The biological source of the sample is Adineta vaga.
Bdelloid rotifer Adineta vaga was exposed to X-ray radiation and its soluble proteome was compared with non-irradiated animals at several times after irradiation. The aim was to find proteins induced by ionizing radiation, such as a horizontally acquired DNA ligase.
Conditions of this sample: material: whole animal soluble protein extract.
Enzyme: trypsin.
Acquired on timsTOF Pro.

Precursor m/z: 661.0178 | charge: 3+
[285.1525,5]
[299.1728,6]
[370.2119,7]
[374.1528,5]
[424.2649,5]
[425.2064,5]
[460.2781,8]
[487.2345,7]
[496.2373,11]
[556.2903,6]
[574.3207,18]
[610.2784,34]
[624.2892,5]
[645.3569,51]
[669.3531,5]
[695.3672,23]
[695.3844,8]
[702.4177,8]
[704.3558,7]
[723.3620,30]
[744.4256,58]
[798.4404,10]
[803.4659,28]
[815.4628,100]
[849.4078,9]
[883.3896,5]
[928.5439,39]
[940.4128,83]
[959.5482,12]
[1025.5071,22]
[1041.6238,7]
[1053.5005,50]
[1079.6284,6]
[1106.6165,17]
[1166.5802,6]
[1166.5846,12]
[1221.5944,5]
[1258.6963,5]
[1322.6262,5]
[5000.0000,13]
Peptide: VHVC(+57.02)NIC(+57.02)GLLAVANLAEK (confident, 99%)
Elemental formula: C85H145N25O25S2
Calculated monoisotopic mass: 1980.0285 Da
Precursor mass error: +1.6 ppm
Bonds covered: 11 of 17
Protein: DNA-directed RNA polymerase subunit beta (BJG266_LOCUS27788, A0A814AAW6)
Neutral mass: 1980.032 Da
Fragment ions:
m/z 460.2781: y4
m/z 574.3207: y5
m/z 645.3569: y6
m/z 744.4256: y7
m/z 815.4628: y8
m/z 928.5439: y9
m/z 1041.6238: y10
m/z 1258.6963: y12
m/z 496.2373: b4
m/z 610.2784: b5
m/z 723.3620: b6
m/z 883.3896: b7
m/z 940.4128: b8
m/z 1053.5005: b9
m/z 1166.5802: b10
m/z 704.3558: b13 2+
m/z 798.4404: y8-NH3
m/z 695.3672: b13-H2O 2+
m/z 1025.5071: a9
m/z 299.1728: internal ANL
m/z 370.2119: internal ANLA
m/z 374.1528: internal VC(+57.02)N
m/z 487.2345: internal VC(+57.02)NI